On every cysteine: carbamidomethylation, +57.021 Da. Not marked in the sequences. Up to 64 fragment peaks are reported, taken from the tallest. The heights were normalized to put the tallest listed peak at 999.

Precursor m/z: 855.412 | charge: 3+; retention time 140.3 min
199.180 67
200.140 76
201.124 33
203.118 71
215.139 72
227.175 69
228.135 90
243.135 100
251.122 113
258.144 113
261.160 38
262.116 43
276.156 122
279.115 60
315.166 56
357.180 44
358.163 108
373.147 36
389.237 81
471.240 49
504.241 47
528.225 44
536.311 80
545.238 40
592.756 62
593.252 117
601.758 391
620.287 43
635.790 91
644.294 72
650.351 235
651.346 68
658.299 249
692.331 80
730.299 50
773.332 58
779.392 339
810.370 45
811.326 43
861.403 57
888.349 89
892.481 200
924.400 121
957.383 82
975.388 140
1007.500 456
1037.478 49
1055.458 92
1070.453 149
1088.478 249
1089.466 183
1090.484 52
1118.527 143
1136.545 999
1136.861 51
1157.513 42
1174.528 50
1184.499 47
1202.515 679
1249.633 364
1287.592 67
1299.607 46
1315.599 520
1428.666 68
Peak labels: 276.156 y2; 389.237 y3; 536.311 y4; 650.351 y5; 779.392 y6; 892.481 y7; 1007.500 y8; 1136.545 y9; 1249.633 y10; 279.115 b2; 644.294 b5; 773.332 b6; 888.349 b7; 975.388 b8; 1088.478 b9; 1202.515 b10; 601.758 b10++; 1315.599 b11; 658.299 b11++; 1428.666 b12; 258.144 y2-H2O; 1118.527 y9-H2O; 957.383 b8-H2O; 1070.453 b9-H2O; 1184.499 b10-H2O; 592.756 b10-H2O++; 593.252 b10-NH3++; 251.122 a2; 1174.528 a10; 199.180 internal-LI-CO; 200.140 internal-LN-CO; 201.124 internal-SL; 215.139 internal-IE-CO; 227.175 internal-LI; 228.135 internal-LN; 243.135 internal-IE; 261.160 internal-FL; 315.166 internal-SLN; 358.163 internal-IED
Best candidate: FMLDHEDSLNLIEDLENFLEK [0.99]
PTMs: none | Elemental formula: C114H174N26O39S | Bonds covered: 16 of 20 | Precursor neutral mass: 2563.214 Da

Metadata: This one is from Cricetulus griseus. Conditions of this sample: strain: CHO-K1 (monoclonal antibody producing); material: cells; medium: SFM-II; treatment: 37 °C (no shift). Protease for the digest: trypsin. MS/MS on Orbitrap Eclipse, fragmentation by HCD.